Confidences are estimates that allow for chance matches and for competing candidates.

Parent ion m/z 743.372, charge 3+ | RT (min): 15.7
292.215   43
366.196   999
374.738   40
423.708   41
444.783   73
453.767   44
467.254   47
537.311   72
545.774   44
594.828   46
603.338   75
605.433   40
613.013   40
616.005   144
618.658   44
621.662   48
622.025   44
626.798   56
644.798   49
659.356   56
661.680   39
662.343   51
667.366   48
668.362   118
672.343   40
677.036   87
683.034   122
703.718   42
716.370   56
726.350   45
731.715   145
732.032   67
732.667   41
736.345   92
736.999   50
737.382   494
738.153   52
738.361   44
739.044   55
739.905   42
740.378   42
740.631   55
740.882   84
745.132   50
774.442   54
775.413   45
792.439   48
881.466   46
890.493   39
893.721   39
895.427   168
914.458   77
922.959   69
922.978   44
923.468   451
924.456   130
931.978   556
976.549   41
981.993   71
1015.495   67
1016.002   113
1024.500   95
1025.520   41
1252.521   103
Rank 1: QHGKVEIIANDQGNRTTPSY
Confidence in the match: highly likely, 90%
Elemental formula: C94H150N30O33
Bond coverage: 8 of 19
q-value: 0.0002
Precursor neutral mass: 2227.094 Da
Order not shown by the fragments: Q1-H2, G3-E6, I8-A9, N10-D11, G13-T16, P18-Y20
Fragment assignments:
895.427  y8
1252.521  y11
626.798  y11++
775.413  y14++
981.993  y18++
792.439  b7
976.549  b9
603.338  b11++
667.366  b12++
881.466  b16++
931.978  b17++
662.343  b6-NH3
774.442  b7-H2O
537.311  b10-NH3++
922.978  b17-H2O++
923.468  b17-NH3++
1015.495  b19-NH3++
737.382  prec-H2O+++
1016.002  b19-NH3++ M+1

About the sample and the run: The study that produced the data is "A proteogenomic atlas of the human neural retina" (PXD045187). The sample is from Homo sapiens. Sample details: material: neural retina; clinical group: healthy (no visual impairment). The proteins were cleaved with chymotrypsin. Analysis was carried out on timsTOF Pro 2.